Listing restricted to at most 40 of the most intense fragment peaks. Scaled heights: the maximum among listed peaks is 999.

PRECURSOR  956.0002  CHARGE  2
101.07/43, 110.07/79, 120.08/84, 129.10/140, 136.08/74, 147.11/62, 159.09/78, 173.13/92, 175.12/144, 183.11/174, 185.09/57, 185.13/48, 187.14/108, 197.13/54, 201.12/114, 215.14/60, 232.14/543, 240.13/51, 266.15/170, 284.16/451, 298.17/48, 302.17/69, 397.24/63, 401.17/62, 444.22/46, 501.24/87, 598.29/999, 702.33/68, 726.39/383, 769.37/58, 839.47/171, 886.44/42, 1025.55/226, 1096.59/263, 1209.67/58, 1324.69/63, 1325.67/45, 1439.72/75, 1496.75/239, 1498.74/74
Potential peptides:
1) VTTIGDDIAWIKPGPDGR (prob. 99%)
Error: -2.1 ppm
Backbone bonds with an ion: 15 of 17
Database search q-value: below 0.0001
From protein: Phosphoenolpyruvate carboxykinase [GTP] (pckG, Q7WJQ9)
Position in protein: 296-313
Protein's organism: Bordetella bronchiseptica
Precursor neutral mass: 1909.986 Da
Order not fixed by the main ion series: V1-T2, P15-D16
Assignments:
101.07/43 none, 110.07/79 none, 120.08/84 none, 129.10/140 none, 136.08/74 none, 147.11/62 none, 159.09/78 immonium W, 173.13/92 a2, 175.12/144 y1, 183.11/174 b2-H2O, 185.09/57 none, 185.13/48 internal IA, 187.14/108 internal TI-CO, 197.13/54 internal TI-H2O, 201.12/114 b2, 215.14/60 internal TI, 232.14/543 y2, 240.13/51 none, 266.15/170 none, 284.16/451 b3-H2O, 298.17/48 none, 302.17/69 b3, 397.24/63 b4-H2O, 401.17/62 internal IGDD, 444.22/46 y4, 501.24/87 y5, 598.29/999 y6, 702.33/68 b7, 726.39/383 y7, 769.37/58 none, 839.47/171 y8, 886.44/42 b9, 1025.55/226 y9, 1096.59/263 y10, 1209.67/58 y11, 1324.69/63 y12, 1325.67/45 none, 1439.72/75 y13, 1496.75/239 y14, 1498.74/74 none

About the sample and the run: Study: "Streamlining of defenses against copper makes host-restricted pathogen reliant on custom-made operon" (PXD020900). Species sampled: Bordetella bronchiseptica. Experimental condition: material: cells; medium: Stainer-Scholte medium. Protein cleavage by trypsin. Analysis was carried out on Q Exactive.